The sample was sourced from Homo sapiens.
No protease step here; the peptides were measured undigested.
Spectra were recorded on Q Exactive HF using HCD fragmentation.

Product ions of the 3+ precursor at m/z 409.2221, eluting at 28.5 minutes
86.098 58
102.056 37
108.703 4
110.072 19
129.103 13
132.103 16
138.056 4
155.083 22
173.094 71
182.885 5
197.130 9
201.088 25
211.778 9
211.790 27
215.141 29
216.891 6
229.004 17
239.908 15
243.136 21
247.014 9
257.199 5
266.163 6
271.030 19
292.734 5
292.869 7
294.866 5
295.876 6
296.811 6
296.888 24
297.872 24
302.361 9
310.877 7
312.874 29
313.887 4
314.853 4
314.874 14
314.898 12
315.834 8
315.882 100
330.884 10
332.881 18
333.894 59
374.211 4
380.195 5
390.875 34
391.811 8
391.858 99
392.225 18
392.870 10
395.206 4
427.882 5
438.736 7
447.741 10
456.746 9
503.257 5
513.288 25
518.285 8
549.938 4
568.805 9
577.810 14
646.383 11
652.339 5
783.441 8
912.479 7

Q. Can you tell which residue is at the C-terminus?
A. Leucine or isoleucine, L/I.

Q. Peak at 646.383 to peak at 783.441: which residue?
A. The spacing comes out at 137.058. That corresponds to histidine (H), residue mass 137.059.

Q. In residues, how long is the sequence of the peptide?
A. Residues: 10.

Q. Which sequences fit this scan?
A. AEIEHKKEEL - very strong

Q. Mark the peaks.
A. 132.103 [y1], 518.285 [y4], 646.383 [y5], 783.441 [y6], 392.225 [y6++], 912.479 [y7], 456.746 [y7++], 513.288 [y8++], 577.810 [y9++], 201.088 [b2], 243.136 [y2-H2O], 447.741 [y7-H2O++], 568.805 [y9-H2O++], 173.094 [a2], 380.195 [int. IEH], 395.206 [int. EHK], 86.098 [immonium L/I], 102.056 [immonium E], 110.072 [immonium H]